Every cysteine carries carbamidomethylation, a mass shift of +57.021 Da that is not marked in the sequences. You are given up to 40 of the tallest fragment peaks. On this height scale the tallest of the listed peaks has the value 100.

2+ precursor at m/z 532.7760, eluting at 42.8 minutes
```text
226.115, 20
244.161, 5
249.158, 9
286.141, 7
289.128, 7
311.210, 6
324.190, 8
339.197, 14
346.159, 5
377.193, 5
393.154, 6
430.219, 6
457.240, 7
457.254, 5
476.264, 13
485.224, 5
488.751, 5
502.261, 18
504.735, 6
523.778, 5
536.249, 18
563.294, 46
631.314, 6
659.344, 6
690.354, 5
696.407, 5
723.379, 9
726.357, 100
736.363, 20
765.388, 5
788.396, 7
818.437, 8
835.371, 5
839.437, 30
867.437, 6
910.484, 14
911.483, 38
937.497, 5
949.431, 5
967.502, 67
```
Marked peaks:
y4	476.264
y5	563.294
y6	726.357
y7	839.437
y8	910.484
y9	967.502
b3	226.115
b4	339.197
b5	502.261
y2-NH3	289.128
p-H2O²⁺	523.778
Match: PGALYSGLMR
ID confidence: high
Molecular formula: C47H77N13O13S
Theoretical neutral mass: 1063.5485 Da
Precursor mass error: -10.3 ppm
Backbone bonds with an ion: 6 of 9
Protein: Cytochrome P450 2S1 (CYP2S1, Q96SQ9)
Taxon: Homo sapiens
Measured neutral mass: 1063.537 Da
Stretches of unproven order: G7-R10

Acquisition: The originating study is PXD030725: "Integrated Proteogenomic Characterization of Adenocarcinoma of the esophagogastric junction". Sample from Homo sapiens. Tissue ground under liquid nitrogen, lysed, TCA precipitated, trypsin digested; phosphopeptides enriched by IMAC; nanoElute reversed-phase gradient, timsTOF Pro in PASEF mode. Recorded for this sample: material: esophagogastric junction tissue. The digest was prepared with trypsin.